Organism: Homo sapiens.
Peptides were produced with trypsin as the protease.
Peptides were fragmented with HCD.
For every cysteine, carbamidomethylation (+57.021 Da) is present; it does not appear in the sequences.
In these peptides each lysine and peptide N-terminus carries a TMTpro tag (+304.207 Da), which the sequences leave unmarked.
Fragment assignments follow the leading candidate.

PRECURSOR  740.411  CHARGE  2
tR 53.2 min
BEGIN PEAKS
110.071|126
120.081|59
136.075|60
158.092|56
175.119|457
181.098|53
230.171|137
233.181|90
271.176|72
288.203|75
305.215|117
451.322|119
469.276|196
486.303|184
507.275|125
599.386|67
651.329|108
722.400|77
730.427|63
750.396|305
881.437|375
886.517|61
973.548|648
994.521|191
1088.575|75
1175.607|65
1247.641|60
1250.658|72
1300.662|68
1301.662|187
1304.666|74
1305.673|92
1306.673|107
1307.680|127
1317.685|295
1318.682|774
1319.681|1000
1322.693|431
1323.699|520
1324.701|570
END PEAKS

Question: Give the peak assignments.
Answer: 175.12 [y1], 288.20 [y2], 486.30 [y4], 599.39 [y5], 730.43 [y6], 886.52 [y8], 973.55 [y9], 1088.58 [y10], 507.28 [b2], 651.33 [b4], 750.40 [b5], 881.44 [b6], 994.52 [b7], 158.09 [y1-NH3], 271.18 [y2-NH3], 469.28 [y4-NH3], 722.40 [a5], 305.22 [cleaved tag]

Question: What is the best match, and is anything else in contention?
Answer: SDSGVMLPTLR [almost certain]

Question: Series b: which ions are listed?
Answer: b2, b4, b5, b6 and b7.

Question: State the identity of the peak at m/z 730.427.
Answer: Assignment for m/z 730.427: y6, i.e. the last 6 residues (MLPTLR), charge 1+.

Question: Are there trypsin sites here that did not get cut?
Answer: Zero missed sites.